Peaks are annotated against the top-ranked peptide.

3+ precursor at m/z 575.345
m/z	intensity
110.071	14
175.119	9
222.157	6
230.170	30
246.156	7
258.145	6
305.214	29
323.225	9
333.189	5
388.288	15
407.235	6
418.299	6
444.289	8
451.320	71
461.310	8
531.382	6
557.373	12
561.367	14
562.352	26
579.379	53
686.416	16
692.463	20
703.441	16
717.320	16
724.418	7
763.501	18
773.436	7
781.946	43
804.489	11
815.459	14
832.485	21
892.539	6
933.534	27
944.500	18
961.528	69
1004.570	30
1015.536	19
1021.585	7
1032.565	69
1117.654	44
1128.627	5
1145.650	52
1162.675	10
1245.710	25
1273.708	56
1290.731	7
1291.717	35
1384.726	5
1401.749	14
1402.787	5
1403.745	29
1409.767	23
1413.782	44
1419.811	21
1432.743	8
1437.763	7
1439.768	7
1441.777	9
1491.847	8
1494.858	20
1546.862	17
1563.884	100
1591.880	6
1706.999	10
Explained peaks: {"y1+ +K(tmtpro)": 451.320, "y2+ +Q": 579.379, "y3+ +L": 692.463, "y4+ +A": 763.501, "y5+ +E": 892.539, "y6+ +E": 1021.585, "b3+ +(tmtpro)-RLE": 703.441, "b4+ +E": 832.485, "b5+ +E": 961.528, "b6+ +A": 1032.565, "b7+ +L": 1145.650, "b8+ +Q": 1273.708, "y2-H2O+": 561.367, "y2-NH3+": 562.352, "y8-H2O+": 1245.710, "b2-NH3+": 557.373, "b3-NH3+": 686.416, "b4-NH3+": 815.459, "b5-NH3+": 944.500, "b6-NH3+": 1015.536, "b7-NH3+": 1128.627, "a4+": 804.489, "a5+": 933.534, "a6+": 1004.570, "a7+": 1117.654, "intact tag": 305.214}
Shortlist:
* (tmtpro)-RLEEEALQK(tmtpro) 0.99
PTMs: a TMTpro tag on the N-terminus and a TMTpro tag on K9; Monoisotopic mass: 1723.0125 Da; Protein: Rho GTPase-activating protein 29 (Arhgap29, Q8CGF1); Position in protein: 373-381; Order taken from the database: R1-E3

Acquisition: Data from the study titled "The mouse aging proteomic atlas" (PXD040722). The sample was taken from Mus musculus. Sample conditions: strain: C57BL/6J; genotype: wild type; mixed in run: ages 6, 15, 24 and 30 months. Digest: trypsin. The measurements were made on Orbitrap Fusion Lumos.